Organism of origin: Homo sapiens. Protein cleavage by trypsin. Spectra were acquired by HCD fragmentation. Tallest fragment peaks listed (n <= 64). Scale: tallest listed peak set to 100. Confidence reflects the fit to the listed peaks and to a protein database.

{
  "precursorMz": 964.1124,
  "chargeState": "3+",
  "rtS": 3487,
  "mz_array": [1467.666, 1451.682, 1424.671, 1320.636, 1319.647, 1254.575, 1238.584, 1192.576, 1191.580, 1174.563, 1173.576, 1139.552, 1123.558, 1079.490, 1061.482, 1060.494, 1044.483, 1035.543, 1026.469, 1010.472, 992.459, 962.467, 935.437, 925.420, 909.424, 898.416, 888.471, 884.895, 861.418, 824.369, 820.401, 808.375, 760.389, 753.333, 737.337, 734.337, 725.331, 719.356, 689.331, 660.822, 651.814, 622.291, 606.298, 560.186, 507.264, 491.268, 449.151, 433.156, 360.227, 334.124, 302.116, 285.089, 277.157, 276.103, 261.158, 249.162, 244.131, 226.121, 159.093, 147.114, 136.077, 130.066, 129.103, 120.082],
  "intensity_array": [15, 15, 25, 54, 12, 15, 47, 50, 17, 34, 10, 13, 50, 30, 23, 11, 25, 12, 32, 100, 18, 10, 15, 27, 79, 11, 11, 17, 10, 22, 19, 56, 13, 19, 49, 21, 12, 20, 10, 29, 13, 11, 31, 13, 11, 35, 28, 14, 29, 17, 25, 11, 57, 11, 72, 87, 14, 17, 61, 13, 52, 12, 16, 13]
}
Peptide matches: {"YLFTGHTNGSIQM[Oxidation]WDLTTAMDMVNK": 0.90}
Modified residues: oxidation on M13
Calculated monoisotopic mass: 2889.3136 Da
Intensity explained: 68%
Bond coverage: 17 of 24
Measured neutral mass: 2889.315 Da
Order not shown by the fragments: Y1-L2, F3-H6, N8-I11
Assigned peaks:
y1 147.11
y2 261.16
y3 360.23
y4 491.27
y5 606.30
y6 737.34
y7 808.38
y8 909.42
y9 1010.47
y10 1123.56
y11 1238.58
y12 1424.67
b2 277.16
b6 719.36
b7 820.40
b11 1191.58
b12 1319.65
y1-H2O 129.10
y2-NH3 244.13
y9-H2O 992.46
y15-NH3^2 898.42
b4-H2O 507.26
b10-H2O 1060.49
b10-NH3 1061.48
b11-H2O 1173.58
b11-NH3 1174.56
b12-NH3^2 651.81
b13-NH3^2 725.33
a2 249.16
int(QM[Oxidation]) 276.10
int(WD) 302.12
int(M[Oxidation]W) 334.12
int(M[Oxidation]WD) 449.15
Imm-F 120.08
Imm-Y 136.08
Imm-W 159.09